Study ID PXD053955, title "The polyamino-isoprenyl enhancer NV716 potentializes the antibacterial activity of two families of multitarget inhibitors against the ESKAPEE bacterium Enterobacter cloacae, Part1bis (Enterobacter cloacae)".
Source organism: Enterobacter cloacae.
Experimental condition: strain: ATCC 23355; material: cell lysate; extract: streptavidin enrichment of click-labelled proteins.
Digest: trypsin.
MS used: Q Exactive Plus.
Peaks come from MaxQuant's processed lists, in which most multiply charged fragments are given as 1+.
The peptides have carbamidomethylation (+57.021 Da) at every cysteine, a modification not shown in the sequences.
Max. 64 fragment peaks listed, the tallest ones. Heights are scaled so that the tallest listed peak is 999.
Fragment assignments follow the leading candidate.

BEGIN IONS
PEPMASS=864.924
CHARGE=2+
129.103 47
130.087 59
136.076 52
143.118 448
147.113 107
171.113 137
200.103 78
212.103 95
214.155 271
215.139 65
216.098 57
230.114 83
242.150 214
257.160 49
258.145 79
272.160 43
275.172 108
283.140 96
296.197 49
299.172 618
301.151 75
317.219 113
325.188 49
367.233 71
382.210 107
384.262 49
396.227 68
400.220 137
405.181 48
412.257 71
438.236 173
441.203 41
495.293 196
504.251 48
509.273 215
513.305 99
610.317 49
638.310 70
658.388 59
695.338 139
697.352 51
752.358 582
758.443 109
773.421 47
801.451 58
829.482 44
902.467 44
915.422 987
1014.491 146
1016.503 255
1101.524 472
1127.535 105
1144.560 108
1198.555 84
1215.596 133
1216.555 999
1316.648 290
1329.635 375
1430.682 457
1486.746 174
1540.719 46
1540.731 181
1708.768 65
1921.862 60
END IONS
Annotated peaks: [(147.113, "y1"), (275.172, "y2"), (438.236, "y3"), (509.273, "y4"), (638.310, "y5"), (695.338, "y6"), (752.358, "y7"), (915.422, "y8"), (1014.491, "y9"), (1101.524, "y10"), (1216.555, "y11"), (1329.635, "y12"), (1430.682, "y13"), (171.113, "b2"), (299.172, "b3"), (400.220, "b4"), (513.305, "b5"), (129.103, "y1-H2O"), (130.087, "y1-NH3"), (257.160, "y2-H2O"), (258.145, "y2-NH3"), (1540.731, "y14-H2O"), (382.210, "b4-H2O"), (495.293, "b5-H2O"), (610.317, "b6-H2O"), (697.352, "b7-H2O"), (1016.503, "b10-H2O"), (143.118, "a2"), (200.103, "internal-AQ"), (212.103, "internal-QT-H2O"), (215.139, "internal-TL"), (230.114, "internal-QT"), (283.140, "internal-AQT-H2O"), (301.151, "internal-AQT"), (136.076, "imm. Y")]
Leading candidate: VAQTLDSVYGGEAYQK [99%]
Theoretical neutral mass: 1727.8366 Da | Intensity explained: 75% | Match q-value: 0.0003 | From protein: Glutamate--cysteine ligase (gshA, A0A7H8UE14) | Observed mass: 1727.833 Da | Stretches of unproven order: V1-A2